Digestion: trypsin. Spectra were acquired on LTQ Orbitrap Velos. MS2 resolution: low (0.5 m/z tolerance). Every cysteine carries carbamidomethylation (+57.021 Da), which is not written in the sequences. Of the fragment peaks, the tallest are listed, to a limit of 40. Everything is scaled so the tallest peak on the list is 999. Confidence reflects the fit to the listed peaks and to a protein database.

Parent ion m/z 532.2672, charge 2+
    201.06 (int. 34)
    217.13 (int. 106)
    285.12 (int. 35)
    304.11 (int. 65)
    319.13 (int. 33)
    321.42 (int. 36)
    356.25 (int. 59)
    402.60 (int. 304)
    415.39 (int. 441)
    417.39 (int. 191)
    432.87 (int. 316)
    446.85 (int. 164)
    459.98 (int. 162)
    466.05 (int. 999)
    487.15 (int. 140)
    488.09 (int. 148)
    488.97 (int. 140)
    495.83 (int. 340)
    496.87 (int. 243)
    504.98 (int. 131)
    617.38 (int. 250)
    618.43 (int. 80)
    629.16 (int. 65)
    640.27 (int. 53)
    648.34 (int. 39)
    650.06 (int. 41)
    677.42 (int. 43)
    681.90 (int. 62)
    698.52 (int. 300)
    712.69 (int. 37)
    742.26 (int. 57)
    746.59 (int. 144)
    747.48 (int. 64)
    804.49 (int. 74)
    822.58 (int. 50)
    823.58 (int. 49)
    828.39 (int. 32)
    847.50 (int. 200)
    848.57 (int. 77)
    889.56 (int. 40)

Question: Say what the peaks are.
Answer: 415.39 = y(7)-H2O++, 617.38 = y(5), 847.50 = y(7), 417.39 = y(3), 746.59 = y(6), 217.13 = b(2), 618.43 = y(5) isotope, 848.57 = y(7) isotope, 304.11 = y(2), 747.48 = y(6) isotope, 742.26 = b(7)-H2O, 889.56 = b(8)

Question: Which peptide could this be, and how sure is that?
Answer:
1. TDTESLIER | 99%

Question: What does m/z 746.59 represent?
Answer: The peak at m/z 746.59 belongs to y(6), i.e. the last 6 residues (ESLIER), charge 1+.

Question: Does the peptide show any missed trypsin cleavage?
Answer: No missed cleavages.

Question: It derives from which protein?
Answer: MHD1 domain-containing protein (POPTR_006G238200, B9H8Y8, Populus trichocarpa), residues 926 to 934; it is shared, with other genes numbering 3.

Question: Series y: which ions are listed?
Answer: y2, y3, y5, y6 and y7.